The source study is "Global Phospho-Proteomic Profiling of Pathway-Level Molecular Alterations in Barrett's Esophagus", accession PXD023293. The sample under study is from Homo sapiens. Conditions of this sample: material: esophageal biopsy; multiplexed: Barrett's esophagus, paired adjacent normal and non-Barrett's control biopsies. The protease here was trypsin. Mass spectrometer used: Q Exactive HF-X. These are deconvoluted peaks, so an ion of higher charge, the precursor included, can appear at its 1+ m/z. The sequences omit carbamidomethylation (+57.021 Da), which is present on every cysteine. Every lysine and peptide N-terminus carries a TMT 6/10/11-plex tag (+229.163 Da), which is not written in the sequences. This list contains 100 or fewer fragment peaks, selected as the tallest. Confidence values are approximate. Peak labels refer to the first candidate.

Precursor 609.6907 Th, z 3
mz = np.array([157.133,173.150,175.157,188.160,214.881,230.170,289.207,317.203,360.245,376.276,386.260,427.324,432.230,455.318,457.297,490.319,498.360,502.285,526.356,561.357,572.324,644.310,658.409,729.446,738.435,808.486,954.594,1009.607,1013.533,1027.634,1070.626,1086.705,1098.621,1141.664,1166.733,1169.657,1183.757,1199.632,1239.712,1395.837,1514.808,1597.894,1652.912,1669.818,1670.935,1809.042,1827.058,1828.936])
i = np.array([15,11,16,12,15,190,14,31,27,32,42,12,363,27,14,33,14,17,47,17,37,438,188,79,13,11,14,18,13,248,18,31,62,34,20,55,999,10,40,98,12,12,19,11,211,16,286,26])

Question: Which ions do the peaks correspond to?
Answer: 376.276 (y1), 490.319 (y2), 561.357 (y3), 658.409 (y4), 729.446 (y5), 1086.705 (y6), 1183.757 (y7), 1395.837 (y9), 317.203 (b1), 432.230 (b2), 644.310 (b4), 1098.621 (b6), 1169.657 (b7), 1166.733 (y7-NH3), 289.207 (a1), 1070.626 (a6), 1141.664 (a7), 1827.058 (p), 427.324 (internal PK-CO), 455.318 (internal PK), 526.356 (internal PKA), 738.435 (internal PDPKA), 808.486 (internal PKAPAN), 230.170 (tag ion)

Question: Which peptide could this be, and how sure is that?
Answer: SDPDPKAPANK
Confidence: 0.99
Alternatives: none

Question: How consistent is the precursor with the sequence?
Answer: We calculate m/z 609.6908, so the error is -0.2 ppm.

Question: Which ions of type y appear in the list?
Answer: y1, y2, y3, y4, y5, y6, y7 and y9.

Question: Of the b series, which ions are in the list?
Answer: b1, b2, b4, b6 and b7.